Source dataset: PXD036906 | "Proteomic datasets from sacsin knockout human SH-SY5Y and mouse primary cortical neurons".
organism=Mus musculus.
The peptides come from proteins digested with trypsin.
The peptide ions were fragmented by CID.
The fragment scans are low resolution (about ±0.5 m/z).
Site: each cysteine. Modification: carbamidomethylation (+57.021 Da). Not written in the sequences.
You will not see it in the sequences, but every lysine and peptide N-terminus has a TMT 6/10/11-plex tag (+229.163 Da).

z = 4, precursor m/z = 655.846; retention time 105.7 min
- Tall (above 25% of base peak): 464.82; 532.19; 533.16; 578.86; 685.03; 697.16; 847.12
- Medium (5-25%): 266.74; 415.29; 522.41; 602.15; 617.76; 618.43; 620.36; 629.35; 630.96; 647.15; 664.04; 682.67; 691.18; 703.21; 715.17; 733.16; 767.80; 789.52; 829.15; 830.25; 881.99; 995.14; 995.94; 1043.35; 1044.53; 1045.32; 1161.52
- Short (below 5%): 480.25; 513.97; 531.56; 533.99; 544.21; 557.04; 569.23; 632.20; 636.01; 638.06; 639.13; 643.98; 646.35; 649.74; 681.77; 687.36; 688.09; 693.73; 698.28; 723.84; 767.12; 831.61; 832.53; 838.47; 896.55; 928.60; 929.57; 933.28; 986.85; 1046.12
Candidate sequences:
1. FD(-18.01)GALNVDLTEFQTNLVPYPR, probability 0.75
Fragment ions:
m/z 532.19: y(4)
m/z 266.74: y(4)(2+)
m/z 630.96: y(5)
m/z 617.76: y(10)(2+)
m/z 733.16: y(12)(2+)
m/z 789.52: y(13)(2+)
m/z 847.12: y(14)(2+)
m/z 896.55: y(15)(2+)
m/z 602.15: b(4)
m/z 715.17: b(5)
m/z 829.15: b(6)
m/z 464.82: b(7)(2+)
m/z 1043.35: b(8)
m/z 522.41: b(8)(2+)
m/z 578.86: b(9)(2+)
m/z 629.35: b(10)(2+)
m/z 693.73: b(11)(2+)
m/z 995.94: b(16)(2+)
m/z 697.16: b(5)-H2O
m/z 620.36: b(10)-H2O(2+)
m/z 685.03: b(11)-H2O(2+)
m/z 533.16: y(4) M+1
m/z 698.28: b(5)-H2O M+1
m/z 830.25: b(6) M+1